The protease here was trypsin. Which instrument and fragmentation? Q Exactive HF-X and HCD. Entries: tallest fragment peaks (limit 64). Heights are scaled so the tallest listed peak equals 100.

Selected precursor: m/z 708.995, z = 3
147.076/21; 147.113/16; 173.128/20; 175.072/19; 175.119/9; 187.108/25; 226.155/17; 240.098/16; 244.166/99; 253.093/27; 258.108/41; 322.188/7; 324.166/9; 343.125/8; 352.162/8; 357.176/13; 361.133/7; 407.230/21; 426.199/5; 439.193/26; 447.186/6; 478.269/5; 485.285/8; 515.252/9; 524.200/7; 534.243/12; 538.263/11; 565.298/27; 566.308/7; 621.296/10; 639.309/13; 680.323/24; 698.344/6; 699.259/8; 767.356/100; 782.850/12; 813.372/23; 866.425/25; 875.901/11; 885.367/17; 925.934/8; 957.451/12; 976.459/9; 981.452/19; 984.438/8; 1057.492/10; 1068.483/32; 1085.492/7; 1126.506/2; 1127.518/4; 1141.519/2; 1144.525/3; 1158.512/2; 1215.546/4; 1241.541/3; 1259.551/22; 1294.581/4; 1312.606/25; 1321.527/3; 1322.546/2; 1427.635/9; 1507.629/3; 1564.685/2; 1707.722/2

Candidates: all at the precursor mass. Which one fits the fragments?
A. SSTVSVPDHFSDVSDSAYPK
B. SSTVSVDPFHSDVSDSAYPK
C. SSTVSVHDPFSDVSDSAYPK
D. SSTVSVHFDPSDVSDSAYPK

Option C.

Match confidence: 0.99
Ions assigned:
y7: 767.356
y2: 244.166
b3-H2O: 258.108
y10: 1068.483
int HD: 253.093
y5: 565.298
int SVHD: 439.193
y12: 1312.606
int VS: 187.108
y8: 866.425
y6: 680.323
b8: 813.372
b12: 1259.551
y3: 407.230
a2: 147.076
b2: 175.072
y9: 981.452
y2-H2O: 226.155
y1: 147.113
b4-H2O: 357.176
y14^2: 782.850
y16^2: 875.901
b10: 1057.492
int SVH: 324.166
y13: 1427.635
int VHD: 352.162
int SDSA: 361.133
b7: 698.344
int DPFS: 447.186
y4: 478.269
y11: 1215.546
y12-H2O: 1294.581
b12-H2O: 1241.541
b11: 1144.525
b11-H2O: 1126.506
y14: 1564.685